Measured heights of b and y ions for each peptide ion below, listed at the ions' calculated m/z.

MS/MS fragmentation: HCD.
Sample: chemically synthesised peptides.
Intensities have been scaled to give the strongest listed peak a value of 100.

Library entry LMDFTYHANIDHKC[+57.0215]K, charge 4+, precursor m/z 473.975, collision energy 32
561.777 | 100.0 <y9^2+> / 693.833 | 99.0 <y11^2+>
824.880 | 72.0 <y13^2+> / 572.297 | 65.0 <y4>
643.309 | 65.0 <y10^2+> / 307.143 | 59.0 <y2>
985.488 | 49.0 <y8> / 767.367 | 48.0 <y12^2+>
286.652 | 46.0 <y4^2+> / 147.113 | 44.0 <y1>
687.324 | 36.0 <y5> / 914.451 | 27.0 <y7>
550.256 | 26.0 <y13^3+> / 435.238 | 25.0 <y3>
245.132 | 18.0 <b2> / 493.248 | 10.0 <y8^2+>
511.914 | 9.0 <y12^3+> / 800.408 | 9.0 <y6>
462.891 | 7.0 <y11^3+> / 1122.547 | 7.0 <y9>

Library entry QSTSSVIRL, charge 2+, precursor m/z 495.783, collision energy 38
587.388 | 100.0 <y5> / 674.420 | 96.0 <y6>
775.467 | 84.0 <y7> / 401.287 | 58.0 <y3>
500.355 | 54.0 <y4> / 430.235 | 52.0 <b8^2+>
862.499 | 41.0 <y8> / 288.203 | 40.0 <y2>
216.098 | 14.0 <b2> / 132.102 | 9.0 <y1>
317.146 | 3.0 <b3>

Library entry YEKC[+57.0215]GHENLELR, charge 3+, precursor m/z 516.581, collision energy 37
288.203 | 100.0 <y2> / 644.373 | 76.0 <y5>
773.415 | 76.0 <y6> / 967.496 | 58.0 <y8>
628.314 | 52.0 <y10^2+> / 564.267 | 51.0 <y9^2+>
175.119 | 46.0 <y1> / 1127.526 | 39.0 <y9>
455.741 | 35.0 <y7^2+> / 417.246 | 29.0 <y3>
530.330 | 28.0 <y4> / 910.474 | 23.0 <y7>
293.113 | 19.0 <b2> / 692.836 | 17.0 <y11^2+>
484.251 | 11.0 <y8^2+> / 566.248 | 11.0 <b9^2+>
388.163 | 8.0 <b6^2+> / 509.706 | 7.0 <b8^2+>
452.685 | 5.0 <b7^2+> / 775.319 | 3.0 <b6>
1018.405 | 2.0 <b8>

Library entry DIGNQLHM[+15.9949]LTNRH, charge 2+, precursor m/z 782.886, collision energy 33
156.077 | 100.0 <y1> / 924.447 | 27.0 <y7>
640.353 | 25.0 <y5> / 527.268 | 23.0 <y4>
528.241 | 21.0 <b5> / 787.388 | 21.0 <y6>
229.118 | 19.0 <b2> / 668.831 | 19.0 <y11^2+>
725.373 | 16.0 <y12^2+> / 778.384 | 14.0 <b7>
400.183 | 11.0 <b4> / 426.221 | 11.0 <y3>
641.325 | 11.0 <b6> / 1037.531 | 10.0 <y8>
286.140 | 8.0 <b3> / 312.178 | 7.0 <y2>
462.727 | 7.0 <y7^2+> / 519.269 | 5.0 <y8^2+>
583.298 | 5.0 <y9^2+>

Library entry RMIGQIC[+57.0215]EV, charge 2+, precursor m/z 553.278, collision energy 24
699.397 | 100.0 <b6> / 859.428 | 64.0 <b7>
988.470 | 44.0 <b8> / 586.313 | 42.0 <b5>
407.159 | 36.0 <y3> / 401.233 | 17.0 <b3>
430.217 | 17.0 <b7^2+> / 494.739 | 16.0 <b8^2+>
118.086 | 14.0 <y1> / 247.129 | 13.0 <y2>
350.202 | 11.0 <b6^2+> / 520.244 | 6.0 <y4>
288.149 | 5.0 <b2> / 458.254 | 5.0 <b4>
818.408 | 4.0 <y7> / 705.324 | 3.0 <y6>